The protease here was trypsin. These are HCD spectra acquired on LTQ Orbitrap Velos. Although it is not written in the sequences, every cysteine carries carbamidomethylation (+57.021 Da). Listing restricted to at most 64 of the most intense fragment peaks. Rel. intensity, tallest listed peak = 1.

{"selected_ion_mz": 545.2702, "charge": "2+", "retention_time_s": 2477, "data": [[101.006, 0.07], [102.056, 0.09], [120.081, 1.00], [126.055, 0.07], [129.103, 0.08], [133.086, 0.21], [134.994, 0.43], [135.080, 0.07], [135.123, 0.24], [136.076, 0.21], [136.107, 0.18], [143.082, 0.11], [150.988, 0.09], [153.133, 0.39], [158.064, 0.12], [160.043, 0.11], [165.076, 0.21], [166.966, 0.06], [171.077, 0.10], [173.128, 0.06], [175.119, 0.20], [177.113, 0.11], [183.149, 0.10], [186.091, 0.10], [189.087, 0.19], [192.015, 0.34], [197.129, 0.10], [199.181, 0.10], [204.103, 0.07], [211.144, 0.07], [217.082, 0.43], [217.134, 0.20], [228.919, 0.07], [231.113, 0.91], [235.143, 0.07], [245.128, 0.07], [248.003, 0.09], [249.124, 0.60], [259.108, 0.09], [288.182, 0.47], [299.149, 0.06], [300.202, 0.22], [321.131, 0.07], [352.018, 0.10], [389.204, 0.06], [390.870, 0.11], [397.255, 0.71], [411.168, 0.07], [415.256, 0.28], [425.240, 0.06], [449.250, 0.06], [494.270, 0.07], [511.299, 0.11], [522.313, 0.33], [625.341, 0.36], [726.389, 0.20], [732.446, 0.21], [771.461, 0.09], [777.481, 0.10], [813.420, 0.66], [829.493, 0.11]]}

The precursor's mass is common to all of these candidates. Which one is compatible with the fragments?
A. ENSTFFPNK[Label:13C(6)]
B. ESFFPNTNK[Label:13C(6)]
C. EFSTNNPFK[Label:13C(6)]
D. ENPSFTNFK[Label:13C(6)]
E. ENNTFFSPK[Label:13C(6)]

Candidate C. Matching b and y ions: 2 for A, 3 for B, 7 for C, 2 for D and 1 for E.

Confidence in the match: firm, 99%
Ions assigned:
102.056  a1
120.081  Imm-F
135.123  y1-H2O
136.107  y1-NH3
153.133  y1
249.124  a2
259.108  b2-H2O
300.202  y2
397.255  y3
494.270  y4-NH3
511.299  y4
625.341  y5
726.389  y6
813.420  y7